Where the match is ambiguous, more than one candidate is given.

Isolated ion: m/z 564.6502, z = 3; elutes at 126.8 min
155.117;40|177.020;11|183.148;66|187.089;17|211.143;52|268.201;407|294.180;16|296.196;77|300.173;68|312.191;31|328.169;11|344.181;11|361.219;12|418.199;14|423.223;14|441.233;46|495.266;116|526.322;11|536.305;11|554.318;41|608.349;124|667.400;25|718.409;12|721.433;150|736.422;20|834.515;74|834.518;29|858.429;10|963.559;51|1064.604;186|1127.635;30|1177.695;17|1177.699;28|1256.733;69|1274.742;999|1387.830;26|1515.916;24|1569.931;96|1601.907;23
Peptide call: KQMDILIELKDAFK
Probability: 0.90
Formula: C77H130N18O22S
Calculated mass: 1690.9328 Da
Precursor mass error: -2.4 ppm
Share of listed intensity explained: 12%
Backbone bonds with an ion: 5 of 13
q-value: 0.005
Neutral mass: 1690.929 Da
Order not shown by the fragments: K1-Q2, M3-L6, I7-E8, K10-A12, F13-K14
Fragment annotation:
y2 294.180
y5 608.349
y6 721.433
y6^2+ 361.219
y8 963.559
y12^2+ 718.409

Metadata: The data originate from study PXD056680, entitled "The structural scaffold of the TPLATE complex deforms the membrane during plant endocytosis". Species of origin: Arabidopsis thaliana. Protease: trypsin. The technique used to fragment the peptides was HCD.